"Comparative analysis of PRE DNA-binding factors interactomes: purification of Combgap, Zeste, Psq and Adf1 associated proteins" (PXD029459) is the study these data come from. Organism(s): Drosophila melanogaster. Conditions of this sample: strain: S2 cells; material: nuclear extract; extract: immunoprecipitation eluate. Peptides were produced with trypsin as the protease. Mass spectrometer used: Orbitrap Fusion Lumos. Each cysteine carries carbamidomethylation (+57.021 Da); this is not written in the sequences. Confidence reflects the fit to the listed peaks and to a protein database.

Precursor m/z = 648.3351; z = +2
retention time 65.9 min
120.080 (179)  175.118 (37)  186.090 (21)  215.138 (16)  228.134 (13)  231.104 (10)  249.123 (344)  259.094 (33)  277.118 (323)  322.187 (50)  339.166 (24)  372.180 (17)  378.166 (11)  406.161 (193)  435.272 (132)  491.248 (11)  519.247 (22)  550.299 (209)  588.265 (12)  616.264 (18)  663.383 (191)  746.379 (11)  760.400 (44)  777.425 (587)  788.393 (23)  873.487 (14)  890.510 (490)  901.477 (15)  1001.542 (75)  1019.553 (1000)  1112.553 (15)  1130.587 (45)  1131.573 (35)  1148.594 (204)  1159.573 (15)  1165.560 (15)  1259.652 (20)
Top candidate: FEELNLDLFR - 0.99
Calculated monoisotopic mass: 1294.6558 Da
Error: -0.1 ppm
Bond coverage: 9 of 9
From protein: Endoplasmic reticulum chaperone BiP (Hsc70-3, P29844)
Position in protein: 327-336
Order taken from the database: none
Assigned peaks: Imm-F (120.080); y1 (175.118); internal-LN (228.134); a2 (249.123); internal-EE (259.094); b2 (277.118); y2 (322.187); internal-EEL (372.180); a3 (378.166); b3 (406.161); y3 (435.272); a4 (491.248); b4 (519.247); y4 (550.299); b5-NH3 (616.264); y5 (663.383); b6 (746.379); y6-NH3 (760.400); y6 (777.425); y7-NH3 (873.487); y7 (890.510); y8-H2O (1001.542); y8 (1019.553); y9-H2O (1130.587); y9-NH3 (1131.573); y9 (1148.594)